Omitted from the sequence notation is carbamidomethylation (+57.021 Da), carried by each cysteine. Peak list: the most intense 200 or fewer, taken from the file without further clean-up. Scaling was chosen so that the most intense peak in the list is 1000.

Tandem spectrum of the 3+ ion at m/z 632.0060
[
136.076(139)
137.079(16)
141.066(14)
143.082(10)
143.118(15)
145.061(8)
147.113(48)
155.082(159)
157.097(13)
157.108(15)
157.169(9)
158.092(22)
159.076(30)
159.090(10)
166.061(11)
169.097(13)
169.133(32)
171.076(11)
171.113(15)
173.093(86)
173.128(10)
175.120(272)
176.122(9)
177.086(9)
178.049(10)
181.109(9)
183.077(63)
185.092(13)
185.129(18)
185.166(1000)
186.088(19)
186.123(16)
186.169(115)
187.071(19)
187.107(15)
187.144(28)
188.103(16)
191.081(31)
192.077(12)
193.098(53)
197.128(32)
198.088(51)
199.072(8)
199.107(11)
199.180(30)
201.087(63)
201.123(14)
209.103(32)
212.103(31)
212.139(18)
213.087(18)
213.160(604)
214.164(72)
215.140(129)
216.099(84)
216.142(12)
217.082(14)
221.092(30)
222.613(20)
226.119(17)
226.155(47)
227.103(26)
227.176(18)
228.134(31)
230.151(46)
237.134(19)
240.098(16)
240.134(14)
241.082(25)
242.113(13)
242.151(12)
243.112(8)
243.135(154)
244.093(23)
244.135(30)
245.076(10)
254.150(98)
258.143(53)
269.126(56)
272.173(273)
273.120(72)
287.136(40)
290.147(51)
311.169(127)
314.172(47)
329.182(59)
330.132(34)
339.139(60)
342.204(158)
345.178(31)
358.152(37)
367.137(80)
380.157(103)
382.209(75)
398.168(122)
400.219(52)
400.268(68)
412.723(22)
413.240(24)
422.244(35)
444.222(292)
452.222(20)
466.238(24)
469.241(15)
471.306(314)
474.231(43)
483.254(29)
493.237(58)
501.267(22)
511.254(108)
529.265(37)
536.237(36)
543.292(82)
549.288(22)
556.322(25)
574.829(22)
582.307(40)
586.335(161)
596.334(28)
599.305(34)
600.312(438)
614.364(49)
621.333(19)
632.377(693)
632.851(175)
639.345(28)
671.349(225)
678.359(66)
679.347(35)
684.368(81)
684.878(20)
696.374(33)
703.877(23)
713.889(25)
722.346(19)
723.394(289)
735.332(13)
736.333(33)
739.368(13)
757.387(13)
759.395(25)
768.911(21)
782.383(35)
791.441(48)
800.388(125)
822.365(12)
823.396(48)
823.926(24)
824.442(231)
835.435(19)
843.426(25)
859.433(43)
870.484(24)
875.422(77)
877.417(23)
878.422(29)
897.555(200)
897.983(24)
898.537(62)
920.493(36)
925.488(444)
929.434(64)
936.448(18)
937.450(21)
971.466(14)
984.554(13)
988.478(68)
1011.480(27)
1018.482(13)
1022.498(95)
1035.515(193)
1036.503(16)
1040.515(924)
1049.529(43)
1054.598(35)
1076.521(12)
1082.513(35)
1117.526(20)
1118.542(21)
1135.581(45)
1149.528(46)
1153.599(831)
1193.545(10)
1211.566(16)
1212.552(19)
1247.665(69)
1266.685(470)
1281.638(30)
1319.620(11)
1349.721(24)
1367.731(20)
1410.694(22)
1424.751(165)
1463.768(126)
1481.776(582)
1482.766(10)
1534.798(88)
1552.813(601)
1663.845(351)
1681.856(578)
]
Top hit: VLEAGGTLLDTTHDAKPR
Confidence: confident
Molecular formula: C81H136N24O28
Calculated mass: 1892.9956 Da
Intensity explained: 60%
Bonds covered: 16 of 17
Neutral mass: 1892.996 Da
Stretches of unproven order: V1-L2
Fragment assignments: 141.066 [int GT-H2O], 157.108 [y1-H2O], 158.092 [y1-NH3], 159.076 [int GT], 173.093 [int EA-CO], 175.120 [y1], 176.122 [y1 isotope], 183.077 [int EA-H2O], 185.166 [a2], 186.088 [int AGG], 186.169 [a2 isotope], 187.071 [int DA], 187.144 [int TL-CO], 197.128 [int TL-H2O], 198.088 [int GGT-H2O], 199.072 [int DT-H2O], 199.180 [int LL-CO], 201.087 [int EA], 213.160 [b2], 214.164 [b2 isotope], 215.140 [int TL], 216.099 [int GGT], 216.142 [int TL isotope], 217.082 [int DT], 226.155 [int KP], 227.176 [int LL], 243.135 [int LE], 244.135 [int LE isotope], 272.173 [y2], 287.136 [int AGGT], 314.172 [int LEA], 329.182 [int GGTL], 342.204 [b3], 400.268 [y3], 412.723 [y7 2+], 413.240 [b4], 471.306 [y4], 586.335 [y5], 684.368 [y12 2+], 703.877 [y13-H2O 2+], 723.394 [y6], 824.442 [y7], 925.488 [y8], 1022.498 [y9-H2O], 1040.515 [y9], 1135.581 [y10-H2O], 1153.599 [y10], 1266.685 [y11], 1349.721 [y12-H2O], 1367.731 [y12], 1424.751 [y13], 1463.768 [y14-H2O], 1481.776 [y14], 1534.798 [y15-H2O], 1552.813 [y15], 1663.845 [y16-H2O], 1681.856 [y16]

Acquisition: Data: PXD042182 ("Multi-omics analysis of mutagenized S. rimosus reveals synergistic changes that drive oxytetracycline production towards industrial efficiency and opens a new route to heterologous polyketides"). Source organism: Streptomyces rimosus subsp. rimosus. Digestion of the proteins employed trypsin. The instrument in this experiment was Q Exactive HF. Fragments with a clear isotope pattern were recalculated as singly charged ions.